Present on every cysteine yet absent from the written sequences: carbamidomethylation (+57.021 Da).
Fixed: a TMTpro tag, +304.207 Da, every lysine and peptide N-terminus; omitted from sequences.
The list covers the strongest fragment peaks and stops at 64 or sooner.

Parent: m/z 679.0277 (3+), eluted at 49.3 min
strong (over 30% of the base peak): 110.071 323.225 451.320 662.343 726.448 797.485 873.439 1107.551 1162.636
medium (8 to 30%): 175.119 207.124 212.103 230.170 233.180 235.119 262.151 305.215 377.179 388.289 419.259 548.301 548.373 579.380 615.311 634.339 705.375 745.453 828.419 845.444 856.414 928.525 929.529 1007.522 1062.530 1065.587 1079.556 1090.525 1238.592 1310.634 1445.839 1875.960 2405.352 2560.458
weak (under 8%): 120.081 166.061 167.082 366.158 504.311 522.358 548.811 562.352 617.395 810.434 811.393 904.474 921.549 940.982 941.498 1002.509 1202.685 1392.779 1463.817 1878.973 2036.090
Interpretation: NENPNPHMAFQK, firm
Formula: C77[13C]14H141N21[15N]4O25S
Theoretical neutral mass: 2034.0602 Da
Precursor mass error: +0.5 ppm
Share of listed intensity explained: 60%
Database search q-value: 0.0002
Protein match: SET binding factor 2 (Sbf2, A0A8I6A009)
Organism: Rattus norvegicus
Neutral mass: 2034.061 Da
Stretches of unproven order: P4-N5
Fragment annotation: 873.439 is b5, 662.343 is b3, 451.320 is y1, 797.485 is y4, 1107.551 is b7, 726.448 is y3, 110.071 is H immonium, 1162.636 is y7, 207.124 is internal-PH-CO, 235.119 is internal-PH, 305.215 is tag ion, 548.301 is b2, 579.380 is y2, 1079.556 is a7, 928.525 is y5, 1065.587 is y6, 212.103 is internal-NP, 845.444 is a5, 1090.525 is b7-NH3, 856.414 is b5-NH3, 1238.592 is b8, 419.259 is b1, 562.352 is y2-NH3, 366.158 is internal-PHM, 120.081 is F immonium

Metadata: Organism(s): Rattus norvegicus. The sample: material: hippocampus; time: young adult (8 weeks old at start); tmt mix: ethanol gavage and water gavage rats; fraction: 2. Proteins were cut into peptides with trypsin. Recorded on Q Exactive HF.